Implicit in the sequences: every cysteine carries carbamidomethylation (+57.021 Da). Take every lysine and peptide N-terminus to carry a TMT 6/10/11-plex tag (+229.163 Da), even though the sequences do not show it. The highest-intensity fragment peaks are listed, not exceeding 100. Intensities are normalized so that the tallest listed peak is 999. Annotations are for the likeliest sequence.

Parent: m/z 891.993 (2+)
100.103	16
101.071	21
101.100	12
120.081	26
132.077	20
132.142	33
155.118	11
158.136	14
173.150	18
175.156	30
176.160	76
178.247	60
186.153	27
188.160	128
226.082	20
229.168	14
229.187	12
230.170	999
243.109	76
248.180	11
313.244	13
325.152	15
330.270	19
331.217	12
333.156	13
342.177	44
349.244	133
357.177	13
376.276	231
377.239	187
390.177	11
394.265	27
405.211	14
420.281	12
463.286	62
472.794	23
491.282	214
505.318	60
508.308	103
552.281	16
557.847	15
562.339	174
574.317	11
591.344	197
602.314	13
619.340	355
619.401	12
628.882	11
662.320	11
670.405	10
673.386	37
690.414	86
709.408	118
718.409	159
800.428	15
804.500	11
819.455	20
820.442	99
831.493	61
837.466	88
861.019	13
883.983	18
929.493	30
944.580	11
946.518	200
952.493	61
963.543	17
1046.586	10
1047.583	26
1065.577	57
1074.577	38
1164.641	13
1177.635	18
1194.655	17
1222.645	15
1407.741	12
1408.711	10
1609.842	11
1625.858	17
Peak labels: y1 +K at 376.276; y2 +E at 505.318; y3 +G at 562.339; y4 +F at 709.408; y5 +Q at 837.466; y6 +D at 952.493; y7 +L at 1065.577; y8 +V at 1164.641; b1 +F at 377.239; b2 +N at 491.282; b3 +Q at 619.340; b4 +V at 718.409; b5 +L at 831.493; b6 +D at 946.518; b7 +Q at 1074.577; y5-H2O at 819.455; y5-NH3 at 820.442; y8-NH3^2 at 574.317; b3-NH3 at 602.314; b6-NH3 at 929.493; a1 at 349.244; a2 at 463.286; a3 at 591.344; a4 at 690.414; a7 at 1046.586; int(NQ) at 243.109; int(QFG) at 333.156; int(NQV) at 342.177; int(LDQ) at 357.177; imm. Q at 101.071; imm. F at 120.081; intact tag at 230.170
Sequence: FNQVLDQFGEK (prob. 0.99)
Monoisotopic mass: 1781.9718 Da | Matched intensity: 78% | Bond coverage: 10 of 10 | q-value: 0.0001 | From protein: 26S proteasome non-ATPase regulatory subunit 3 (PSMD3, O43242) | Organism: Homo sapiens | Precursor neutral mass: 1781.971 Da | Stretches of unproven order: none

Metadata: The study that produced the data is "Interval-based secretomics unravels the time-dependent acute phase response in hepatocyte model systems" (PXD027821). The sample analysed here came from Homo sapiens. Recorded for this sample: material: secretome (cell culture supernatant). Digestion: trypsin. The peptides were measured on Q Exactive.